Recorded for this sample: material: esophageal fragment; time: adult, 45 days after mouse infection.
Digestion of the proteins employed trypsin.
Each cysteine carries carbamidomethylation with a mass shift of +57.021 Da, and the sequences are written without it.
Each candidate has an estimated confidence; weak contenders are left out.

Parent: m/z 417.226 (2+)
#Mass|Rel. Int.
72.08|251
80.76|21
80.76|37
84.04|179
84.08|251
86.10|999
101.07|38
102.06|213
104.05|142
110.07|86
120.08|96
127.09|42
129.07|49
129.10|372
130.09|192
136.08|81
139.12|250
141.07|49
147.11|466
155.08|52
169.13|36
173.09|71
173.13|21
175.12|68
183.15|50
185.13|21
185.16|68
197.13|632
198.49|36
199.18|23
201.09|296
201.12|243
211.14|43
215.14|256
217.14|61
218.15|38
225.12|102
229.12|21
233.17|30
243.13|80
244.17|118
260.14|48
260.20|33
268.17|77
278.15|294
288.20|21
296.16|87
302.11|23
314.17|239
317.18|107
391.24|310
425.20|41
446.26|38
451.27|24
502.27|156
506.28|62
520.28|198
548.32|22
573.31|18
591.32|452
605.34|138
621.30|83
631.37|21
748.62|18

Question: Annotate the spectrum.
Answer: 84.04 is E-H2O immonium | 84.08 is K-NH3 immonium | 86.10 is L/I immonium | 102.06 is a1 | 104.05 is M immonium | 129.10 is y1-H2O | 130.09 is y1-NH3 | 147.11 is y1 | 173.09 is internal AE-CO | 185.13 is internal LA | 201.09 is internal AE | 215.14 is a2 | 225.12 is b2-H2O | 243.13 is b2 | 260.14 is y2-H2O | 278.15 is y2 | 296.16 is y5^2 | 314.17 is b3 | 391.24 is y3 | 425.20 is b4-H2O | 502.27 is y4-H2O | 520.28 is y4 | 573.31 is y5-H2O | 591.32 is y5

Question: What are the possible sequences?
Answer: ELAELMK
Chance of being right: 0.99

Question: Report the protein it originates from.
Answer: E2 ubiquitin-conjugating enzyme (A0A3Q0KIF4), residues 44 to 50.

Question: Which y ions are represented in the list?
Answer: y1, y2, y3, y4 and y5.